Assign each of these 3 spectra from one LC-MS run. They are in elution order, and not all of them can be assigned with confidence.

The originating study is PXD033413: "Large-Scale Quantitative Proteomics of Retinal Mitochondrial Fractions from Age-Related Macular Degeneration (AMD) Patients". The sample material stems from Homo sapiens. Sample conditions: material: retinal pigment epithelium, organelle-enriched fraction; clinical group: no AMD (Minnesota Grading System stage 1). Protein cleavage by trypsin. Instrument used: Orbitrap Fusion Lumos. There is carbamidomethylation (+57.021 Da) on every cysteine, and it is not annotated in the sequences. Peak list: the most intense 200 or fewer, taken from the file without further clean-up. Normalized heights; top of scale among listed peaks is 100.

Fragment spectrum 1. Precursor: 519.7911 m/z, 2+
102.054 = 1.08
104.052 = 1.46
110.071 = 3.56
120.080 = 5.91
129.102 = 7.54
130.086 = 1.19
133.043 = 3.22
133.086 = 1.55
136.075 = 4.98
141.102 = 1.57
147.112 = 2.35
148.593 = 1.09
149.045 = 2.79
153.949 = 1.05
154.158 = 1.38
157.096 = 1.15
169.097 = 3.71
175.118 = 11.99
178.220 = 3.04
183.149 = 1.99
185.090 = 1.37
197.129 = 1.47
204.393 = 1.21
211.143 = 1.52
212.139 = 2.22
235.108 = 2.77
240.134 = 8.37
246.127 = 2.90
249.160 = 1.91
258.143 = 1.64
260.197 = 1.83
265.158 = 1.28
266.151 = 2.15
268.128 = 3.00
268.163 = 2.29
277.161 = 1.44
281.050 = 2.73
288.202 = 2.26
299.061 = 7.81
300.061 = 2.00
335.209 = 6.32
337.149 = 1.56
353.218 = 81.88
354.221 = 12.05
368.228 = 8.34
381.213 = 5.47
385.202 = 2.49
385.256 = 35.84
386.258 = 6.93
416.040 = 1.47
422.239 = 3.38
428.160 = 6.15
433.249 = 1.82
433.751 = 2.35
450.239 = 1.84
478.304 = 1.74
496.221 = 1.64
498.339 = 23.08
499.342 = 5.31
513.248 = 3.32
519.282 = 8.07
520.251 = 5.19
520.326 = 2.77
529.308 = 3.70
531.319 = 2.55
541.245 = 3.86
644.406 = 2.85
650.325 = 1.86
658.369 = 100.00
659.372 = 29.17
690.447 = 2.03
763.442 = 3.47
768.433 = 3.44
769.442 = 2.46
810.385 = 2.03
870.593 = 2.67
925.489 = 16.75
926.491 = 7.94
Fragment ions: 658.369 = y5, 353.218 = a4, 385.256 = y3, 659.372 = y5 M+1, 498.339 = y4, 925.489 = y8, 354.221 = a4 M+1, 175.118 = y1, 240.134 = a3, 368.228 = y3-NH3, 926.491 = y8 M+1, 386.258 = y3 M+1, 428.160 = internal D(-18.01)GLC, 381.213 = b4, 499.342 = y4 M+1, 541.245 = b5, 513.248 = a5, 133.043 = imm C(cam), 268.128 = b3, 288.202 = y2, 183.149 = internal IP-CO, 211.143 = internal IP
Likeliest peptide: LD(-18.01)GLCIPLR
Confidence: probable
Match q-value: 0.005
From protein: Prolow-density lipoprotein receptor-related protein 1 (LRP1, Q07954)

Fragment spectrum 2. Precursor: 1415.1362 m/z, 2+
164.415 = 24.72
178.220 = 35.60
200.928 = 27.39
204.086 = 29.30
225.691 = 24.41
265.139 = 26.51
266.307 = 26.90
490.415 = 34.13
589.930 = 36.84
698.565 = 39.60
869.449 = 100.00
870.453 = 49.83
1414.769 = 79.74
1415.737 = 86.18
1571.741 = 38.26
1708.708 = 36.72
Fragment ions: 869.449 = y7, 870.453 = y7 M+1, 1571.741 = y13
Likeliest peptide: AGSPLCNSNLQDSEEDIEPSYSLFR selected as M+1
Confidence: uncertain

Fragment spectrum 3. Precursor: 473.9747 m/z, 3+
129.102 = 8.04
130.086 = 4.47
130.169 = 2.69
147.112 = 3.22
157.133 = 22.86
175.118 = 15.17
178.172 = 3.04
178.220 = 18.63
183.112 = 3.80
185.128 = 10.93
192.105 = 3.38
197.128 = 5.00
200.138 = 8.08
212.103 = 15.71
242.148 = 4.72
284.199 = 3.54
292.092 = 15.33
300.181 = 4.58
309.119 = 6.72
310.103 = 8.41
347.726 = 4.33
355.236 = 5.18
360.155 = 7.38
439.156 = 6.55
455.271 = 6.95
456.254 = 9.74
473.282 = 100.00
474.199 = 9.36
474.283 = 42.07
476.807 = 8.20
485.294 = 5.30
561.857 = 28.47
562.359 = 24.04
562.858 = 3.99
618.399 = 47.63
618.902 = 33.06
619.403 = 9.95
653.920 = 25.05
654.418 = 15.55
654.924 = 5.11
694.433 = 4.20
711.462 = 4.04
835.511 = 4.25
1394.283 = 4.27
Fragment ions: 618.399 = y11^2, 618.902 = y11^2 M+1, 561.857 = y10^2, 653.920 = y12^2, 562.359 = y10^2 M+1, 157.133 = a2, 654.418 = y12^2 M+1, 175.118 = y1, 185.128 = b2, 619.403 = y11^2 M+2, 476.807 = y8^2, 485.294 = y4, 355.236 = b4, 654.924 = y12^2 M+2, 242.148 = internal LQ, 347.726 = y6-NH3^2, 694.433 = y6-NH3, 711.462 = y6, 562.858 = y10^2 M+2
Likeliest peptide: LALGLLQLLPGRR
Confidence: secure
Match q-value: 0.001
From protein: G-protein coupled receptor 143 (GPR143, P51810)